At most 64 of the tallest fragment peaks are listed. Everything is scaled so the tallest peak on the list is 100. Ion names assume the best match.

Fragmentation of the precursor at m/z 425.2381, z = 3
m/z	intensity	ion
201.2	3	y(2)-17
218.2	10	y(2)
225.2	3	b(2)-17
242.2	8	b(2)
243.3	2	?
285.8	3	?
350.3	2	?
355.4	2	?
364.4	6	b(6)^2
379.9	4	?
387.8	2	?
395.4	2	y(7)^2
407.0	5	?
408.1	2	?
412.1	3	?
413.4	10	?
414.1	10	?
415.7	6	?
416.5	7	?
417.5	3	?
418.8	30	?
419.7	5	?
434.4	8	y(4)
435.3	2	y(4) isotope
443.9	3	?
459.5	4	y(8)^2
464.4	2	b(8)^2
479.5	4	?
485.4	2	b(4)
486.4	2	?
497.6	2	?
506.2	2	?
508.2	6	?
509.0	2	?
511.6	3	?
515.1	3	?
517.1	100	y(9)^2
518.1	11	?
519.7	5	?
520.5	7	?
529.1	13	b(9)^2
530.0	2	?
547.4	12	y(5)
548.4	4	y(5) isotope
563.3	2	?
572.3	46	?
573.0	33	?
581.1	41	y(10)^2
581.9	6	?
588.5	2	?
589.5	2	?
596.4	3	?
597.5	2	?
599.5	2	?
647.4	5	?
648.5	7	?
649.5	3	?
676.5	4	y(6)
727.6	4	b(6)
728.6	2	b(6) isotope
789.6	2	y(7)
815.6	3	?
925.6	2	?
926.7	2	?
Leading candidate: LQDKLELSEAK
Match confidence: 99%
Also possible: none close
Modifications: none
Chemical formula: C55H96N14O20
Precursor mass error: -0.0 ppm
Backbone bonds with an ion: 9 of 10
Measured neutral mass: 1272.692 Da
Order taken from the database: A10-K11

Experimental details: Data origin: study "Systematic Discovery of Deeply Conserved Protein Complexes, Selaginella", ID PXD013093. Source organism: Selaginella moellendorffii. The sample: run type: fraction series; material: green tissue; extract: native protein extract, size exclusion chromatography; fraction: SEC fraction 04. Protease for the digest: trypsin. MS instrument: Orbitrap Fusion Lumos. Fragment tolerance: 0.5 m/z.